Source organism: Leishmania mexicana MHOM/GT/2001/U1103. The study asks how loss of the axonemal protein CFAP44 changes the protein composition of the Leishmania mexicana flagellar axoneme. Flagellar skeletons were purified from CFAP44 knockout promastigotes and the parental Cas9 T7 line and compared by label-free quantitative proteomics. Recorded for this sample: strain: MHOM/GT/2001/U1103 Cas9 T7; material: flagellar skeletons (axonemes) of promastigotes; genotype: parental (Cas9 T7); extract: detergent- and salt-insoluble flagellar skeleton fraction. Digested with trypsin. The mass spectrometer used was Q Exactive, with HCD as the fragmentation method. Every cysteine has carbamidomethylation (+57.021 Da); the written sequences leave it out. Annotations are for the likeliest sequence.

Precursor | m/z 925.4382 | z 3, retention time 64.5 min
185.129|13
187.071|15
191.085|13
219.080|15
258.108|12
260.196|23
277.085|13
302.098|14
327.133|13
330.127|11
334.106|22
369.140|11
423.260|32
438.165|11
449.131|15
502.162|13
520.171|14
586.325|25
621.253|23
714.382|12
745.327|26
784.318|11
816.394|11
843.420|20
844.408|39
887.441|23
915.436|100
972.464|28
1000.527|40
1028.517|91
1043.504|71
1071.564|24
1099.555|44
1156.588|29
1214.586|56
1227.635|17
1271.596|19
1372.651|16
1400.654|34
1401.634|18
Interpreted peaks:
260.196 y(2)
423.260 y(3)
586.325 y(4)
714.382 y(5)
843.420 y(6)
972.464 y(7)
1043.504 y(8)
1156.588 y(9)
1227.635 y(10)
745.327 b(6)
844.408 b(7)
915.436 b(8)
1028.517 b(9)
1099.555 b(10)
1214.586 b(11)
1271.596 b(12)
1400.654 b(13)
887.441 a(8)
1000.527 a(9)
1071.564 a(10)
1372.651 a(13)
185.129 int(AI)
187.071 int(AD)
191.085 int(M(ox)A-CO)
219.080 int(M(ox)A)
258.108 int(EQ)
277.085 int(EM(ox))
302.098 int(DGE)
327.133 int(YY)
330.127 int(AEE)
334.106 int(GEM(ox))
449.131 int(DGEM(ox))
Likeliest peptide: ACEIRDVAIADGEM(ox)AIAEEQYYIK
Reliability: almost certain, 99%
Mods: oxidation on M14
Precursor error: -0.4 ppm
Backbone bonds with an ion: 17 of 23
Organism: Leishmania mexicana